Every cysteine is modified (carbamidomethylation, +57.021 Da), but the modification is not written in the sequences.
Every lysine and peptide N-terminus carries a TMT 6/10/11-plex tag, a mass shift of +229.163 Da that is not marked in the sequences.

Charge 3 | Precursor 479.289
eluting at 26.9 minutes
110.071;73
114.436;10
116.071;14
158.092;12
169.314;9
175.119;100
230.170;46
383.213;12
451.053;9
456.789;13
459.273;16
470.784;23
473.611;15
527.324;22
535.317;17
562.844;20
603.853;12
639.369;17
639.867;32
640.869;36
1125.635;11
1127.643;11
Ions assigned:
- Imm-H, 110.071
- y1-NH3, 158.092
- y1, 175.119
- whole tag, 230.170
- y3, 383.213
- b4^2, 470.784
- precursor-NH3^3, 473.611
- b5^2, 527.324
- y7^2, 535.317
- b6^2, 562.844
Call: HKSEIAHR [0.99]
Chemical formula: C57[13C]8H108N18[15N]2O16
Calculated monoisotopic mass: 1434.8461 Da
Matched intensity: 64%
Backbone bonds with an ion: 5 of 7
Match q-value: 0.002
Species: Bos taurus
Measured neutral mass: 1434.845 Da

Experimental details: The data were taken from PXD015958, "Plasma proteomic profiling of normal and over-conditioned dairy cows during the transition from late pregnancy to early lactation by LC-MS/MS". Species of origin: Bos taurus. Sample details: strain: Holstein; material: blood plasma. The peptides result from digestion with trypsin. The instrument in this experiment was Q Exactive Plus.